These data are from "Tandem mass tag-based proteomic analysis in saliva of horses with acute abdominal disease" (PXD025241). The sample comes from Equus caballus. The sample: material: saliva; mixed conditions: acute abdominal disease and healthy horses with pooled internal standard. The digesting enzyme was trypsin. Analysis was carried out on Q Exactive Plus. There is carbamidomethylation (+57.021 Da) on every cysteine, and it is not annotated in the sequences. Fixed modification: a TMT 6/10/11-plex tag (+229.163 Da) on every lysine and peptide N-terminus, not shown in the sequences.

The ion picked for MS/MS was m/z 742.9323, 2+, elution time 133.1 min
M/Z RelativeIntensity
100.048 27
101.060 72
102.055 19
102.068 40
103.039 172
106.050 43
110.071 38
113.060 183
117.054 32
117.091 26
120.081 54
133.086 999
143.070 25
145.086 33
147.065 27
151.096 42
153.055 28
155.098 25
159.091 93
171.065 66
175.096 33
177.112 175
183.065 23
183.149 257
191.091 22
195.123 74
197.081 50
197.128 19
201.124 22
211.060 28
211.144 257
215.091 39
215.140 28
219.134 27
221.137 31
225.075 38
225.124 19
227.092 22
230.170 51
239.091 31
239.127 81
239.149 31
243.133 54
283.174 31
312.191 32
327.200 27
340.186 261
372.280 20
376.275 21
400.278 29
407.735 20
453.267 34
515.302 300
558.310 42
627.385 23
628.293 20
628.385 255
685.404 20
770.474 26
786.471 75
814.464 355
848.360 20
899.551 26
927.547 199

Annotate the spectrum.
106.050 = y1 +S, 219.134 = y2 +L, 558.310 = y5 +PLE, 400.278 = b2 +GI, 515.302 = b3 +D, 628.385 = b4 +I, 814.464 = b5 +W, 927.547 = b6 +I, 201.124 = y2-H2O, 372.280 = a2, 786.471 = a5, 899.551 = a6, 340.186 = internal PLE, 453.267 = internal IPLE, 102.055 = imm. E, 159.091 = imm. W, 230.170 = intact tag

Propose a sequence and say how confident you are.
GIDIWIPLELS, 99%